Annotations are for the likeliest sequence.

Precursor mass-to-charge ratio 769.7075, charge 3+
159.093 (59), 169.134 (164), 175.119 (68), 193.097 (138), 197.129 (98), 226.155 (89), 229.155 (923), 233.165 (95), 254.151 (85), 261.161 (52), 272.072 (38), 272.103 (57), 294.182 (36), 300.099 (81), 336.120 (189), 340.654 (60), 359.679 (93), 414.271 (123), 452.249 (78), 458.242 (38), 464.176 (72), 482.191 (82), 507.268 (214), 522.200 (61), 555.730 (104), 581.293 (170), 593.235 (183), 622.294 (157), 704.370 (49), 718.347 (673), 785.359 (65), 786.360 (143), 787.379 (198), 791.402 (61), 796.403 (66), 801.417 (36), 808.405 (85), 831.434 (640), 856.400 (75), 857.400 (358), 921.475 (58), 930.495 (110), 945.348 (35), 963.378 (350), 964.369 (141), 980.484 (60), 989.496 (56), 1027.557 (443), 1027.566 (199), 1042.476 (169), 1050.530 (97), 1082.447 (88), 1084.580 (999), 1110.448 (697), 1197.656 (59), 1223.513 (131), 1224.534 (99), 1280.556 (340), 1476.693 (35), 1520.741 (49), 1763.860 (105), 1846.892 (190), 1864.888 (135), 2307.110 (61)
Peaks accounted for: y2 at 294.182 | y4 at 452.249 | y5 at 581.293 | y6 at 718.347 | y6 2+ at 359.679 | y7 at 831.434 | y8 at 930.495 | y9 at 1027.557 | y10 at 1084.580 | y11 at 1197.656 | b5 at 482.191 | b9 at 963.378 | b10 at 1110.448 | b10 2+ at 555.730 | b12 at 1280.556 | b14 at 1476.693 | b5-H2O at 464.176 | a10 at 1082.447 | parent at 2307.110 | PV-CO internal at 169.134 | PV internal at 197.129 | FL-CO internal at 233.165 | GPV internal at 254.151 | FL internal at 261.161
Ranking:
1) [Gln->pyro-Glu]-QGDPTEHTNFLGPVIHEASFK	99%
Modified residues: cyclisation to pyroglutamate on the N-terminus | Molecular formula: C104H151N27O33 | Calculated monoisotopic mass: 2306.0968 Da | Intensity explained: 52% | Bonds covered: 11 of 20 | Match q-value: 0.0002 | Precursor neutral mass: 2306.101 Da | Residues whose order the peaks leave open: Q1-T5, E6-N9, A18-S19, F20-K21

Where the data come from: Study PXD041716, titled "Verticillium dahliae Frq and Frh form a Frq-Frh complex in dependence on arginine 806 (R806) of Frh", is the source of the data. The sample analysed here came from Verticillium dahliae JR2. Recorded for this sample: strain: JR2; material: mycelium; medium: simulated xylem medium; time: 2 days; extract: GFP pull-down eluate. Proteolysis: trypsin. The instrument in this experiment was Q Exactive HF. These are deconvoluted peaks, so an ion of higher charge, the precursor included, can appear at its 1+ m/z.